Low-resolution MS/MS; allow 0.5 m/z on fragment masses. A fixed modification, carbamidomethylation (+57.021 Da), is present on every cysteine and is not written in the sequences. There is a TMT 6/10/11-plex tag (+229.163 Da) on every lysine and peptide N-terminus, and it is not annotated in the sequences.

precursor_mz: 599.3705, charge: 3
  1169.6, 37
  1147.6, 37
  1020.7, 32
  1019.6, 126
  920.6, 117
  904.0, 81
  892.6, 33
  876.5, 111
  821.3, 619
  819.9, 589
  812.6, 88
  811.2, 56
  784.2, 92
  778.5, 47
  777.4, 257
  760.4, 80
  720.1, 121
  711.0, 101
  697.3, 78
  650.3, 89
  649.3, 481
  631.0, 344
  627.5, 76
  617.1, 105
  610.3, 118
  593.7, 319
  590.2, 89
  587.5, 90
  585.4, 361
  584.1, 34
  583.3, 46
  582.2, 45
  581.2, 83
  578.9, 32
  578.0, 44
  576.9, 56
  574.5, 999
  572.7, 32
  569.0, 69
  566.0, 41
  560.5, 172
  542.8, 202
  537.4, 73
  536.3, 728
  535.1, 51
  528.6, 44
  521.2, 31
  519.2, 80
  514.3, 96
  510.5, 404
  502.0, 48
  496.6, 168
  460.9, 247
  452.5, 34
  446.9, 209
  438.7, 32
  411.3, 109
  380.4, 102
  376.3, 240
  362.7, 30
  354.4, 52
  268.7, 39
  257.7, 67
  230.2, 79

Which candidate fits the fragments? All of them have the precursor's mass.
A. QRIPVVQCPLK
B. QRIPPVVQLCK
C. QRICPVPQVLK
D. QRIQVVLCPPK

QRIPPVVQLCK, listed as B. A count of matched b and y ions gives 10 for A, 24 for B, 8 for C and 9 for D.

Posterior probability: 99%
What each peak is:
  376.3 y1
  536.3 y2
  268.7 y2 2+
  649.3 y3
  777.4 y4
  876.5 y5
  438.7 y5 2+
  1169.6 y8
  585.4 y8 2+
  720.1 y10 2+
  514.3 b2
  257.7 b2 2+
  627.5 b3
  362.7 b4 2+
  411.3 b5 2+
  920.6 b6
  460.9 b6 2+
  1019.6 b7
  510.5 b7 2+
  1147.6 b8
  574.5 b8 2+
  631.0 b9 2+
  711.0 b10 2+
  760.4 y4-NH3
  610.3 b3-NH3
  593.7 prec-H2O 3+
  537.4 y2 M+1
  650.3 y3 M+1
  778.5 y4 M+1
  1020.7 b7 M+1